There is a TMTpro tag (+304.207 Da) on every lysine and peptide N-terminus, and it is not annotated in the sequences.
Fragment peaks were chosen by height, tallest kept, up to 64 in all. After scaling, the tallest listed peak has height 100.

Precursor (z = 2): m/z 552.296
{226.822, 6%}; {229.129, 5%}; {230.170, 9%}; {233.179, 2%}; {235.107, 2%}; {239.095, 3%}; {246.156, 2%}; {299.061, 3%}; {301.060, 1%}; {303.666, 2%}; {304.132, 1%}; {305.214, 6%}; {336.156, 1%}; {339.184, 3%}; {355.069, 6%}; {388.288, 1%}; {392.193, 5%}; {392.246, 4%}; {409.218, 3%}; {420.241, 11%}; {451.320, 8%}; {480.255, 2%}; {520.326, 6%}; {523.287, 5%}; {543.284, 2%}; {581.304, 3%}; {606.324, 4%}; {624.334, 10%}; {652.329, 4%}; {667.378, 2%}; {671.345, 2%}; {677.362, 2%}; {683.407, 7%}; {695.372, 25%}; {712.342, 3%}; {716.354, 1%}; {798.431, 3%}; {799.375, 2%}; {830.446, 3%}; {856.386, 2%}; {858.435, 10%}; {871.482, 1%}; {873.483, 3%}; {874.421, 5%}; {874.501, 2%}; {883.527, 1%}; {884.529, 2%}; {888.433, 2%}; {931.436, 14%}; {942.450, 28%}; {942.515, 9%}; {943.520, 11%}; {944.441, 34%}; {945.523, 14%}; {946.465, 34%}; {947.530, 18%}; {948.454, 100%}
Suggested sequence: SMTAYAR (almost certain)
Bond coverage: 5 of 6
Residues whose order the peaks leave open: A6-R7
Ion assignments: 229.129 (y2-NH3), 246.156 (y2), 305.214 (intact tag), 392.193 (y3-NH3), 392.246 (b1), 409.218 (y3), 480.255 (y4), 523.287 (b2), 581.304 (y5), 606.324 (b3-H2O), 624.334 (b3), 667.378 (a4), 677.362 (b4-H2O), 695.372 (b4), 712.342 (y6), 858.435 (b5)

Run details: Proteolysis was carried out with trypsin. The spectra were recorded on Orbitrap Fusion Lumos.